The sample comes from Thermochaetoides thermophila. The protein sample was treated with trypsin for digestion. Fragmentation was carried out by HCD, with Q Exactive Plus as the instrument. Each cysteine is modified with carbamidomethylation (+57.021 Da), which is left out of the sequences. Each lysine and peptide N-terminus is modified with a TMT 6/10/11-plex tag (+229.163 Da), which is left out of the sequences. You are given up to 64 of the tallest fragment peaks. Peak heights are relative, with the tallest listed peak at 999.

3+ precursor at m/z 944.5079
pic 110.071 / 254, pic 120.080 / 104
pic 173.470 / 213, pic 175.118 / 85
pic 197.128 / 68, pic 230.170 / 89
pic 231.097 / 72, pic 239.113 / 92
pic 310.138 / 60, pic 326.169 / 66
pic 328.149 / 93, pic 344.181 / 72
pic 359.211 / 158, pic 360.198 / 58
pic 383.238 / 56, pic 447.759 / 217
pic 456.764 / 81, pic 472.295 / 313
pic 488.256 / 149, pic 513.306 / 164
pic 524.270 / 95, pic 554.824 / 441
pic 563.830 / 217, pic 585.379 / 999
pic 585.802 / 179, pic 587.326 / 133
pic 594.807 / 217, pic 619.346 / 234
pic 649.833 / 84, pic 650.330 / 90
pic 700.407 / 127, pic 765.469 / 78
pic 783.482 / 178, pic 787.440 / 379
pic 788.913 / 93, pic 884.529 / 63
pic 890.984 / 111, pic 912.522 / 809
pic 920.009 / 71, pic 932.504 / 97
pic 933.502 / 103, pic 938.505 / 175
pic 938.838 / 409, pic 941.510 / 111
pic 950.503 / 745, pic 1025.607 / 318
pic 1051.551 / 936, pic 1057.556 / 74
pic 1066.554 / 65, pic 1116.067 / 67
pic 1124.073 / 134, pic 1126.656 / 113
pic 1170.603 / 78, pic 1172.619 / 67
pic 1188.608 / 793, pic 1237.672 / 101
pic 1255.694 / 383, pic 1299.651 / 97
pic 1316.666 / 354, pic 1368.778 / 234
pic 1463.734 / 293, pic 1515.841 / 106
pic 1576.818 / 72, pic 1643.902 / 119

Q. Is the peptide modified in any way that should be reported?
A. No modification to report.

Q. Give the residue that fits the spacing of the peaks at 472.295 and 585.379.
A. Difference 113.084, in line with leucine or isoleucine (L/I) (residue mass 113.084).

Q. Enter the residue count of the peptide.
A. It has 22 residues.

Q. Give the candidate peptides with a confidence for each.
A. ELLPTEITELFQHTYSLVQNAR (confident, 99%)

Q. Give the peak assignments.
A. 175.12: y1, 360.20: y3, 488.26: y4, 587.33: y5, 700.41: y6, 787.44: y7, 950.50: y8, 1051.55: y9, 1188.61: y10, 594.81: y10^2+, 1316.67: y11, 1463.73: y12, 1576.82: y13, 788.91: y13^2+, 1124.07: y19^2+, 359.21: b1, 472.30: b2, 585.38: b3, 783.48: b5, 912.52: b6, 1025.61: b7, 1126.66: b8, 1255.69: b9, 1368.78: b10, 1515.84: b11, 1643.90: b12, 890.98: b13^2+, 941.51: b14^2+, 1066.55: b16^2+, 1170.60: y10-18, 585.80: y10-18^2+, 1299.65: y11-17, 649.83: y11-18^2+, 650.33: y11-17^2+, 765.47: b5-18, 1057.56: b16-18^2+, 884.53: a6, 938.51: precursor-18^3+, 938.84: precursor-17^3+, 231.10: int(TE), 239.11: int(HT), 310.14: int(PTE-18), 326.17: int(TEI-18), 328.15: int(PTE), 344.18: int(TEI), 110.07: Imm-H, 120.08: Imm-F, 230.17: cleaved tag

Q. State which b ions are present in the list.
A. b1, b2, b3, b5, b6, b7, b8, b9, b10, b11, b12, b13, b14 and b16.

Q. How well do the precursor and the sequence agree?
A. The error is -1.7 ppm, given a calculated m/z of 944.5095.